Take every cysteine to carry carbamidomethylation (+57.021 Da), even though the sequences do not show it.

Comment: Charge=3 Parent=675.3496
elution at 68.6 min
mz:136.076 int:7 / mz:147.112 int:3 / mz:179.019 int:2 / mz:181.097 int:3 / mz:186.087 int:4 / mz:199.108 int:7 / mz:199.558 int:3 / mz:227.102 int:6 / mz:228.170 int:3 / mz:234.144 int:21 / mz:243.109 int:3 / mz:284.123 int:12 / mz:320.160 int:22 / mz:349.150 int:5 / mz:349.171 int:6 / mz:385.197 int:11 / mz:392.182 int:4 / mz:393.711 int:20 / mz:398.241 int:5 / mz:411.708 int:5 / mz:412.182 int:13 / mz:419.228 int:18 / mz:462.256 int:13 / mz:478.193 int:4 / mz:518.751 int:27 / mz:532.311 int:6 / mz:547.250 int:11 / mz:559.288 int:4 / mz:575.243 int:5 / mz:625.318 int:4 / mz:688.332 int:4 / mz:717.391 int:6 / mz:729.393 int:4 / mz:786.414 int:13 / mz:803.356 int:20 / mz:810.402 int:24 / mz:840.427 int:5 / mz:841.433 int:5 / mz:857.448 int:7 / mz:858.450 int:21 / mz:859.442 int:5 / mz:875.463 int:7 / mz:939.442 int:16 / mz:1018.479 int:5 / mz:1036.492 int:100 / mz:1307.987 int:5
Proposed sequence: YK(fo)VLNASAIPEGQYIDSK (prob. 80%); (fo)-YKVLNASAIPEGQYIDSK (prob. 10%)
The doubt is over which residue is modified.
Organism: Mus musculus
What each peak is (best match): 136.076 imm. Y, 147.112 y1+, 186.087 internal NA, 199.108 internal PE-CO, 227.102 internal PE, 234.144 y2+, 284.123 internal PEG, 320.160 b2+, 349.150 internal GQY, 349.171 y3+, 392.182 internal YID, 393.711 b7-H2O++, 398.241 internal VLNA, 412.182 internal PEGQ, 419.228 b3+, 462.256 y4+, 478.193 internal EGQY, 518.751 y9++, 532.311 b4+, 575.243 internal PEGQY, 625.318 y5+, 688.332 internal PEGQYI, 717.391 b6+, 786.414 b7-H2O+, 810.402 y7+, 857.448 b8-H2O+, 875.463 b8+, 939.442 y8+, 1018.479 y9-H2O+, 1036.492 y9+

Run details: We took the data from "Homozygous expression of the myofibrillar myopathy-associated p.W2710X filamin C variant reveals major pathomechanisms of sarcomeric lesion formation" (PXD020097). Species of origin: Mus musculus. Protease used: trypsin. MS/MS acquired on Q Exactive.